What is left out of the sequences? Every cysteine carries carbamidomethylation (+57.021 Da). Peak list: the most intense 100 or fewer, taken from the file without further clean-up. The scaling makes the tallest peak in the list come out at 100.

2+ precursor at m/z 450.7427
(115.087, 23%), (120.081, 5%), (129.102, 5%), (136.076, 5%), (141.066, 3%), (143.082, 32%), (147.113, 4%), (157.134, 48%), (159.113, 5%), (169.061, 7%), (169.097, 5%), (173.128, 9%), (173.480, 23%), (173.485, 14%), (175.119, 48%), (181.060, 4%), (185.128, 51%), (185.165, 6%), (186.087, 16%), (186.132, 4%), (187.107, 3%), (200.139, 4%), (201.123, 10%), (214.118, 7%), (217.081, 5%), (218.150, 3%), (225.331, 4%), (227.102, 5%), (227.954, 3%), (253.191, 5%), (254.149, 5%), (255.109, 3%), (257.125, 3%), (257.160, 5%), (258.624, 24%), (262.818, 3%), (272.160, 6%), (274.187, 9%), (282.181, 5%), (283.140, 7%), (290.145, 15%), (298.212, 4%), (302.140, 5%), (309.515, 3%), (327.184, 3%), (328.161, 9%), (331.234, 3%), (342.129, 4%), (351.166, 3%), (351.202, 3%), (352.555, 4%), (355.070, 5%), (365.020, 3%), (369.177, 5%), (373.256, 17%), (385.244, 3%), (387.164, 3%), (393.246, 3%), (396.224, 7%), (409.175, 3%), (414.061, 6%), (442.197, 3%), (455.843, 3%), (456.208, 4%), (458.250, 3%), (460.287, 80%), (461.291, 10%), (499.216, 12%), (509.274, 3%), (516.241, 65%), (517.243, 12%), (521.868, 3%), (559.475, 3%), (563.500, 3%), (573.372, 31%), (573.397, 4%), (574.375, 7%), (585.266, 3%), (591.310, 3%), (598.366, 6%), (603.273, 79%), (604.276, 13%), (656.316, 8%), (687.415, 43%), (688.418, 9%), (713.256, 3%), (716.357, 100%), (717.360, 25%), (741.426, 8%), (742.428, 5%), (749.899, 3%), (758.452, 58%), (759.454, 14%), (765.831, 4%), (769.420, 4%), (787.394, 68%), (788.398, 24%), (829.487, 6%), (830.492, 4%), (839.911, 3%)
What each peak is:
y1	175.12
y2	290.15
y4	516.24
y4 2+	258.62
y5	603.27
y5 2+	302.14
y6	716.36
y7	787.39
b2	185.13
b3	298.21
b4	385.24
y4-NH3	499.22
y5-H2O	585.27
a2	157.13
int(LS-CO)	173.13
int(LS)	201.12
int(PE)	227.10
int(ALS-H2O)	254.15
int(ALS)	272.16
int(PED)	342.13
b2 isotope	186.13
y4 isotope	517.24
y5 isotope	604.28
y6 isotope	717.36
y7 isotope	788.40
Top hit: IALSPEDR
Confidence: firm
PTMs: none; Cleavages seen: 6 of 7; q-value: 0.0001
Likely also present: AAANISVVR/2 at m/z 450.77, with b2 143.08, b3 214.12, y2 274.19, b4 328.16, y3 373.26, y4 460.29, y5 573.37, y6 687.42, y7 758.45, y8 829.49

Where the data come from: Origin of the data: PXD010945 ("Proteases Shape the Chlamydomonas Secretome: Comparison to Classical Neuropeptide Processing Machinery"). The sample material stems from Chlamydomonas reinhardtii. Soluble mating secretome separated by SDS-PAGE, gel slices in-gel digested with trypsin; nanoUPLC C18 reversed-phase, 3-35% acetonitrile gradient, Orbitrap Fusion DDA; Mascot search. Sample conditions: material: soluble secretome of mating gametes; extract: SDS-PAGE gel slice, tryptic digest. Proteins were subjected to digestion with trypsin. The spectra come from Orbitrap Fusion, and fragmentation was by HCD.